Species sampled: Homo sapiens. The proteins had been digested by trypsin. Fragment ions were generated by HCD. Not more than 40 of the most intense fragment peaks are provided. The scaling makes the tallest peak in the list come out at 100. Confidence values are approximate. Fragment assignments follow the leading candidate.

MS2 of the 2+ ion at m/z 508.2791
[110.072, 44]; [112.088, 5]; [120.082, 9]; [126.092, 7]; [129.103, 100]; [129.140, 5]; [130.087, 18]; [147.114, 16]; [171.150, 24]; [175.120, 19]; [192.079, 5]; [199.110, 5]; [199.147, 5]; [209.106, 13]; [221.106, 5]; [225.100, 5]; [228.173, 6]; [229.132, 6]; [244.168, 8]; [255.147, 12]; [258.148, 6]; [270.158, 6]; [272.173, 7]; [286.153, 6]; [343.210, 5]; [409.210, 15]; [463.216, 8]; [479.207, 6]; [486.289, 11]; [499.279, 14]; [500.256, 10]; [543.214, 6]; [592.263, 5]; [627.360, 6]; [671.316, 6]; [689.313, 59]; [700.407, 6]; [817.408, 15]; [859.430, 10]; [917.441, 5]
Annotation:
147.114 → y1 +K
463.216 → y4 +SND
592.263 → y5 +E
689.313 → y6 +P
817.408 → y7 +K
409.210 → y7^2+
199.147 → b2 +VV
129.103 → y1-18
130.087 → y1-17
171.150 → a2
499.279 → p-18^2+
Top hit: VVKPESNDK (secure, 99%)
Modifications: none
Formula: C43H74N12O16
Error: +8.9 ppm
Protein match: DIS3-like exonuclease 2 (DIS3L2, Q8IYB7)
Residues: 123-131
Neutral mass: 1014.544 Da